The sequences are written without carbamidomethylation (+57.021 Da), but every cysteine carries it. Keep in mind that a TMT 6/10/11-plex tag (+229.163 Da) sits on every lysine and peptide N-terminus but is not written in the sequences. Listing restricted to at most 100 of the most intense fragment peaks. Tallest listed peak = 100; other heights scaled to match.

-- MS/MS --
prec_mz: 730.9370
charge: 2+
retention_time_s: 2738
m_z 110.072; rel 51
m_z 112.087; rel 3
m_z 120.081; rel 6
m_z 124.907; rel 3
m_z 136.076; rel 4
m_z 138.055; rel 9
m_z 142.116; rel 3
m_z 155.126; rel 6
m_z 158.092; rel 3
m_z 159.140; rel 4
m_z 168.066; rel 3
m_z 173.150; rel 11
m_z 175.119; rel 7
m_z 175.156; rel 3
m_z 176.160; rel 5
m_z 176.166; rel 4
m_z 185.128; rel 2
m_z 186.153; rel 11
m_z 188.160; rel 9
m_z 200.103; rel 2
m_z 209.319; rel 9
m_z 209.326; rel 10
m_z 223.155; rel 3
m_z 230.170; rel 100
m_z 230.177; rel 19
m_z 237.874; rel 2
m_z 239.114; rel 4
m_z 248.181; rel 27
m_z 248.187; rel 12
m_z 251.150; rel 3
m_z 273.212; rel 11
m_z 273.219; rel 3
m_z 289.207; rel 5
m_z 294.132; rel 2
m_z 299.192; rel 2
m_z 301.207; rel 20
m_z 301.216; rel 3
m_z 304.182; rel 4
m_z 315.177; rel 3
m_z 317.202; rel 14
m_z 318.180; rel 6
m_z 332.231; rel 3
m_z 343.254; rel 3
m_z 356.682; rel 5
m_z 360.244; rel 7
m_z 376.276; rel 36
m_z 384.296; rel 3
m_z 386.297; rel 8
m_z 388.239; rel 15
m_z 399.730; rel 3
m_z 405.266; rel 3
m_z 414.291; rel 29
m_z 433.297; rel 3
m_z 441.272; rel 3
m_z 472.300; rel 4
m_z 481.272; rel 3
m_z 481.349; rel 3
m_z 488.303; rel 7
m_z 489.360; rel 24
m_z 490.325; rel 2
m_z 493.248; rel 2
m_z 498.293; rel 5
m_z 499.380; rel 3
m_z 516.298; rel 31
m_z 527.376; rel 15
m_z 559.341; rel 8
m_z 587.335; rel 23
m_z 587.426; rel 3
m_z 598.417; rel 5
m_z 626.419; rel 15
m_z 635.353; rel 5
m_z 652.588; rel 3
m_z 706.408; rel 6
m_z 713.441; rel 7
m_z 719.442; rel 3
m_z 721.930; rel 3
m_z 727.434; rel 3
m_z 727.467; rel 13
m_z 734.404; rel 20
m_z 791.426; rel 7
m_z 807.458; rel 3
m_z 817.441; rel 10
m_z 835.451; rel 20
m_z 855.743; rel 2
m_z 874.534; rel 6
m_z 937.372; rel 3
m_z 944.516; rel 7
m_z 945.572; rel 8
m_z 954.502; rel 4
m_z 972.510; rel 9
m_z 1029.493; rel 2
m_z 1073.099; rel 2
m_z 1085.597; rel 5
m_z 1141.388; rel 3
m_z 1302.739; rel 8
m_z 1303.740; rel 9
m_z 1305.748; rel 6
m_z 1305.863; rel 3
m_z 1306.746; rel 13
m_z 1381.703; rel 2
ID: SAQAFTHLK
Confidence: 99%
PTMs: only the fixed ones
Elemental formula: C61[13C]8H111N15[15N]2O17
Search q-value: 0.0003
Protein: Nuclear RNA export factor 1 (NXF1, Q9UBU9)
Protein's organism: Homo sapiens
Order not shown by the fragments: none
Fragment assignments: whole tag = 230.17, Imm-H = 110.07, y1+ = 376.28, b3+ = 516.30, y2+ = 489.36, b4+ = 587.34, b5+ = 734.40, b6+ = 835.45, b2+ = 388.24, y3+ = 626.42, b1+ = 317.20, y4+ = 727.47, b6-H2O+ = 817.44, b7+ = 972.51, a4+ = 559.34, y6+ = 945.57, a2+ = 360.24, a3+ = 488.30, a7+ = 944.52, a5+ = 706.41, Imm-F = 120.08, y5+ = 874.53, b3-H2O+ = 498.29, a1+ = 289.21, b8+ = 1085.60, b7-H2O+ = 954.50, a6+ = 807.46, parent-H2O++ = 721.93

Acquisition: Material from Homo sapiens was analysed. Digest: trypsin. For these measurements the instrument was Q Exactive HF and fragmentation was done by HCD.